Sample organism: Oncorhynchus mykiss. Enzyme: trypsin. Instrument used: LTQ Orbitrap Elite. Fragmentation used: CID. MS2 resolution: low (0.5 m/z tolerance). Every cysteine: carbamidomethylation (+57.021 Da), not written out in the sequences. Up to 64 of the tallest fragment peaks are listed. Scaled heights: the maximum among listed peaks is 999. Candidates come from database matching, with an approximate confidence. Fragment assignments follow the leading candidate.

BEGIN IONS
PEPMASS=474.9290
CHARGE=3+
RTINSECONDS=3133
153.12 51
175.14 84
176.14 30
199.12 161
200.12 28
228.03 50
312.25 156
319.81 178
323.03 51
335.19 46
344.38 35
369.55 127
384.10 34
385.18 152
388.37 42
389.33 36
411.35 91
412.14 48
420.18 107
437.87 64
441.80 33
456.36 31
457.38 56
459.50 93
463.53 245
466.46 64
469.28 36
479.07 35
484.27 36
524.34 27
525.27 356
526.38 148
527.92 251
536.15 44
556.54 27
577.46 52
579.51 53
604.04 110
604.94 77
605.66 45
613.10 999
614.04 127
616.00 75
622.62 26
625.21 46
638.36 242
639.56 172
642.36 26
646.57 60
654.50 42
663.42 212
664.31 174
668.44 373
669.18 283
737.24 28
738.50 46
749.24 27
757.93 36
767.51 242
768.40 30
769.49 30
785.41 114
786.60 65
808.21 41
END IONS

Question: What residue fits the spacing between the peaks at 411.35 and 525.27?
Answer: A difference of 113.92 is observed; it matches asparagine (N), residue mass 114.04.

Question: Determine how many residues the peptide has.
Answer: Number of residues: 13.

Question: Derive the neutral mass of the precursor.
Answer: The expression (m/z − 1.00728) × 3 evaluates to 1421.765 Da.

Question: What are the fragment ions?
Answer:
175.14 y1
312.25 y2
411.35 y3
525.27 y4
638.36 y5
319.81 y5(2+)
369.55 y6(2+)
420.18 y7(2+)
484.27 y8(2+)
527.92 y9(2+)
577.46 y10(2+)
613.10 y11(2+)
663.42 y12(2+)
199.12 b2
456.36 b5
785.41 b8
604.04 y11-H2O(2+)
668.44 b7-H2O
526.38 y4 isotope
786.60 b8 isotope

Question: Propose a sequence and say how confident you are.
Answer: PTAVSETVLNVHR
Confidence in the match: 99%